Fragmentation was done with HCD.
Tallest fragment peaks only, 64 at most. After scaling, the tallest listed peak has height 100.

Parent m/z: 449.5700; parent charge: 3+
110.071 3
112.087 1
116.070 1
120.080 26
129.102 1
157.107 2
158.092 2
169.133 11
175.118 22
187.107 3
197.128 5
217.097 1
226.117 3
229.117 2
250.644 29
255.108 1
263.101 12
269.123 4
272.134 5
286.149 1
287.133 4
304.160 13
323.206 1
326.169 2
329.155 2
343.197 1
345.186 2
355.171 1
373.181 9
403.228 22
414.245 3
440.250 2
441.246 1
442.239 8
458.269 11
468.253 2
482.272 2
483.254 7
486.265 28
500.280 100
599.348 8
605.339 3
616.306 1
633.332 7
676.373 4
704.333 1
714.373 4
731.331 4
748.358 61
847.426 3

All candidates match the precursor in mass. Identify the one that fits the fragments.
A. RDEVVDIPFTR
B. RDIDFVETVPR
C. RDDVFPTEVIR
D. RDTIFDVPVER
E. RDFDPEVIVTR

Option D. Number of matched b and y ions: 2 for A, 2 for B, 2 for C, 13 for D and 2 for E.

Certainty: 99%
What each peak is: y1+ (175.118), y2+ (304.160), y3+ (403.228), y4+ (500.280), y4++ (250.644), y5+ (599.348), y6+ (714.373), b2+ (272.134), b3+ (373.181), b4+ (486.265), b5+ (633.332), b6+ (748.358), b7+ (847.426), y1-H2O+ (157.107), y1-NH3+ (158.092), y2-H2O+ (286.149), y2-NH3+ (287.133), y4-H2O+ (482.272), y4-NH3+ (483.254), b2-NH3+ (255.108), b3-H2O+ (355.171), b4-H2O+ (468.253), b5-NH3+ (616.306), b6-NH3+ (731.331), a3+ (345.186), a4+ (458.269), a5+ (605.339), int(VP-CO) (169.133), int(VP) (197.128), int(VE) (229.117), int(FD) (263.101), int(PVE) (326.169), imm R-NH3 (112.087), imm F (120.080)